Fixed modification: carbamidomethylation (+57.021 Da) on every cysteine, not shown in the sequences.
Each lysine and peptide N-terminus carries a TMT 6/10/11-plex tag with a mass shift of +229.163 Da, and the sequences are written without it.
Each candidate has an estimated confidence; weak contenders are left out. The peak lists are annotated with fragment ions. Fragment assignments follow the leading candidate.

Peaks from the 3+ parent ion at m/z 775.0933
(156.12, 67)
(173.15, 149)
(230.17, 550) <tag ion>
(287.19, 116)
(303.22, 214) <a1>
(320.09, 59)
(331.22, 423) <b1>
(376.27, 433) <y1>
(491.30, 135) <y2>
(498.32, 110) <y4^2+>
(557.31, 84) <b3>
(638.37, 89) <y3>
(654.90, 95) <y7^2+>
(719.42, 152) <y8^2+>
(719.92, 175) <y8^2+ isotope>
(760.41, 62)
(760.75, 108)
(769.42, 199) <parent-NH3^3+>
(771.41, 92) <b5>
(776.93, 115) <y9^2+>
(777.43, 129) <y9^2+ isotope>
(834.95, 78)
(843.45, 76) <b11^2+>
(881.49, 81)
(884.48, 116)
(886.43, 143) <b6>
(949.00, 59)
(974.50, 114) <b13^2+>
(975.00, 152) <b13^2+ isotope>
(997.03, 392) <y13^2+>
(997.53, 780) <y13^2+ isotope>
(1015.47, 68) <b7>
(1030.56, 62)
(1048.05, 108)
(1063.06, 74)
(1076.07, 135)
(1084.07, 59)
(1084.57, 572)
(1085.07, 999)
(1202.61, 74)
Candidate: TPEVDDEALEKFDK (very high)
Modified residues: only the fixed ones | Molecular formula: C95[13C]12H170N19[15N]3O34 | Calculated monoisotopic mass: 2322.2563 Da | Mass error: +0.7 ppm | Share of listed intensity explained: 61% | Protein match: Beta-lactoglobulin (LGB, P02754) | Position in protein: 141-154 | Neutral mass: 2322.258 Da

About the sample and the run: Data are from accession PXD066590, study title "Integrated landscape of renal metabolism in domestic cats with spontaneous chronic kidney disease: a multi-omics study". Source species: Felis catus. Sample conditions: material: kidney cortex. Digested with trypsin. Acquisition was done on Orbitrap Fusion Lumos.